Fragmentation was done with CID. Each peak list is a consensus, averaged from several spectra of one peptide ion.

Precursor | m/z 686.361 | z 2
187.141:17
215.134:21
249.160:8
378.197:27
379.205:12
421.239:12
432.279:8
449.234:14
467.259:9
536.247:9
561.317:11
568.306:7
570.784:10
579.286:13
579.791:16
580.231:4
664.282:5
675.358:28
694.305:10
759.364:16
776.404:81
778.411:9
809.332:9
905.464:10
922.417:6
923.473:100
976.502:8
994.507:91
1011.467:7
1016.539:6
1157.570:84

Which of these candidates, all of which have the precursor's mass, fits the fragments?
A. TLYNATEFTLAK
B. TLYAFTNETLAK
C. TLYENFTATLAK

B
Series b and y, matched ions: 6 for A, 11 for B and 6 for C.

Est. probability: 0.99
Peaks accounted for: 432.28 y4+; 561.32 y5+; 675.36 y6+; 776.40 y7+; 923.47 y8+; 994.51 y9+; 1157.57 y10+; 579.29 y10++; 215.13 b2+; 378.20 b3+; 449.23 b4+; 905.46 y8-H2O+; 976.50 y9-H2O+; 922.42 b8-H2O+; 187.14 a2+; 421.24 a4+; 379.21 b3+ isotope; 579.79 y10++ isotope